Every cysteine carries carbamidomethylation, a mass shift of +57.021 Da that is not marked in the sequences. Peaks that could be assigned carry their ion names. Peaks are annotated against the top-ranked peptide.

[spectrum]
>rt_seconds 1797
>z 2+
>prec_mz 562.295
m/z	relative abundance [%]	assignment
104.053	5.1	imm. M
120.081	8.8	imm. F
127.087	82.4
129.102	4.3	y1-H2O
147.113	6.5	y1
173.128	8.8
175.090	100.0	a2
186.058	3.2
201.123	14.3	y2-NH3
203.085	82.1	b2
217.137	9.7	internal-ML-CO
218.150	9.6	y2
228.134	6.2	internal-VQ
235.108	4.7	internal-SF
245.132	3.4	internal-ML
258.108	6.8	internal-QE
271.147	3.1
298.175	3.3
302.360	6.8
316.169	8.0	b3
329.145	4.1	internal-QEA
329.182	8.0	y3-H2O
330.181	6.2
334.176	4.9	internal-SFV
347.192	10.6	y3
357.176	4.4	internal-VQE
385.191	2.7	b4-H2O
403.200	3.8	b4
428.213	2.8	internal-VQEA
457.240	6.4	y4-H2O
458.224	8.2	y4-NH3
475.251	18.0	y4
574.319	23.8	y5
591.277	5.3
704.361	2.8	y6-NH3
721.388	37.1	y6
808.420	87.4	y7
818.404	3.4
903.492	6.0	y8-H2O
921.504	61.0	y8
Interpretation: AMLSFVQEAK
Assignment confidence: 99%
Other candidates: none
Modified residues: none; Chemical formula: C50H82N12O15S; Calculated monoisotopic mass: 1122.5743 Da; Matched intensity: 82%; Bond coverage: 8 of 9; Order taken from the database: A1-M2

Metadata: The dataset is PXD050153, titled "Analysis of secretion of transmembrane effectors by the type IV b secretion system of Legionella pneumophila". The sample was obtained from Legionella pneumophila. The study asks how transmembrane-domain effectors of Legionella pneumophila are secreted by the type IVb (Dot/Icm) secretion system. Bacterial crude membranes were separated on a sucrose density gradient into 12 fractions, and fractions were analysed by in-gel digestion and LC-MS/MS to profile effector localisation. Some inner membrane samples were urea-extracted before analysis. Proteins were proteolysed with trypsin. Acquired on Q Exactive with HCD.